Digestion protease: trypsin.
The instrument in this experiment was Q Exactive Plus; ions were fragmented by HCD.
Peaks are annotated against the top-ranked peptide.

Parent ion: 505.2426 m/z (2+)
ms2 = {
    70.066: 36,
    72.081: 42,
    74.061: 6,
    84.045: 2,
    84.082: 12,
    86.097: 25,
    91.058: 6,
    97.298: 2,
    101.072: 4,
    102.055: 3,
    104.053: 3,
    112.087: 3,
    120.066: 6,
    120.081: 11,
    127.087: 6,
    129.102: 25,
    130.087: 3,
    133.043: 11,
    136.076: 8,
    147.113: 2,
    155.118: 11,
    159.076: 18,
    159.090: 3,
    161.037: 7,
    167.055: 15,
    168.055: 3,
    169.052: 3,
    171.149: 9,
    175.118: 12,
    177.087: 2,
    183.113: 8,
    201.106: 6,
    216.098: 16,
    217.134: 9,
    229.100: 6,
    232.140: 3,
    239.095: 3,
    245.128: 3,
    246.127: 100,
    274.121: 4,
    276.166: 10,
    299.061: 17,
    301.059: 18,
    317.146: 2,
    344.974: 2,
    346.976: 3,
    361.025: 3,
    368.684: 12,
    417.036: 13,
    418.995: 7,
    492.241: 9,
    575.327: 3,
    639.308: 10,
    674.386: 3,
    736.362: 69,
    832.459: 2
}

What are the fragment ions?
70.066 is Imm-P; 74.061 is Imm-T; 84.045 is Imm-E-18; 86.097 is Imm-L/I; 102.055 is Imm-E; 112.087 is Imm-R-17; 120.081 is Imm-F; 133.043 is a1; 175.118 is y1; 217.134 is PF-28 internal; 245.128 is PF internal; 246.127 is a2; 274.121 is b2; 276.166 is y2; 368.684 is y6(2+); 492.241 is y4; 639.308 is y5; 736.362 is y6

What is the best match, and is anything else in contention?
C[+57.0215]IPFSETR (prob. 98%)

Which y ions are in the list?
y1, y2, y4, y5 and y6.

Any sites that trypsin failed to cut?
The peptide contains none.

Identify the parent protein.
Soluble lytic murein transglycosylase SdpA (sdpA, A0A0H3C7P1), residues 641 to 648.

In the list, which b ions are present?
b2.